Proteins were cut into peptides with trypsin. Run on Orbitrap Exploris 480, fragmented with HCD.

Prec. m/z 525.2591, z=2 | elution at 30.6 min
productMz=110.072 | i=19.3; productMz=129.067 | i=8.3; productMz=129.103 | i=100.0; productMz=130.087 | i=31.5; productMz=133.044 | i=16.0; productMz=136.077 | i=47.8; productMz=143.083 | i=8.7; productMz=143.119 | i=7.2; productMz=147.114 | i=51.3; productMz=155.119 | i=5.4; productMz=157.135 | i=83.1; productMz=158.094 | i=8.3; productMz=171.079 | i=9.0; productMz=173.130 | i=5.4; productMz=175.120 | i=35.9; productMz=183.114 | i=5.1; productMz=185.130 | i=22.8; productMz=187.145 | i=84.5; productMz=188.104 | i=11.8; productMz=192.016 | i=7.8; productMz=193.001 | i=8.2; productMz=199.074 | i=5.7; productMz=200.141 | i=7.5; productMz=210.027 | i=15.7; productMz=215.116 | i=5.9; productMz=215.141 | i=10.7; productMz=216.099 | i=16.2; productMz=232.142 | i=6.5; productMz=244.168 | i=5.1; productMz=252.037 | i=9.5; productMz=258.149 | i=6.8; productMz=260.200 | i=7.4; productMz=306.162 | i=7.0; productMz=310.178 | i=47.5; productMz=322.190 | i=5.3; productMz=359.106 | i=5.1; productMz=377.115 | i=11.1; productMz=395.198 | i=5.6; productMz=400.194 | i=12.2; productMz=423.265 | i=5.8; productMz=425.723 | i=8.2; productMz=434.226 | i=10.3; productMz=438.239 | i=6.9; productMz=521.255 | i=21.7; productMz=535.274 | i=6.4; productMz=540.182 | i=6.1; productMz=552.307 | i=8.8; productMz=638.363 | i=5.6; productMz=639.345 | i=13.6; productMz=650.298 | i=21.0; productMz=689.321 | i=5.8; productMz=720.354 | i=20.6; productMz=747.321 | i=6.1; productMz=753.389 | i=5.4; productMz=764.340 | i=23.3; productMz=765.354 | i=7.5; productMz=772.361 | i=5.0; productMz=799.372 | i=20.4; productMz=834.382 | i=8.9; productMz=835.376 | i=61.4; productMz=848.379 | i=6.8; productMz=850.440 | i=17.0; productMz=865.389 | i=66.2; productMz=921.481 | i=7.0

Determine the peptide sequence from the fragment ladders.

Precursor m/z = 525.2591, charge = 2+, neutral mass = 1048.504 Da.

y ladder, read from the C-terminal end, beginning with water plus a proton (19.018):
y1 175.120: +156.102 = R
y2 306.162: +131.042 = M
y3 434.226: +128.064 = Q
y4 521.255: +87.029 = S
y5 650.298: +129.043 = E
y6 764.340: +114.042 = N
y7 865.389: +101.049 = T
End of the y ladder to MH+: 184.12 = possibly A + L/I (order not shown)

Result: [184.12 Da]TNESQMR, incomplete where a mass is shown.

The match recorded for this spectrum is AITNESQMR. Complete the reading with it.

184.12: AI, 184.121 by calculation
Total: 1048.497 Da calculated, 1048.504 Da from the precursor.

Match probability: 99%
Fragment matches: 175.120 y1, 306.162 y2, 434.226 y3, 521.255 y4, 650.298 y5, 764.340 y6, 865.389 y7, 185.130 b2, 158.094 y1-NH3, 747.321 y6-NH3, 157.135 a2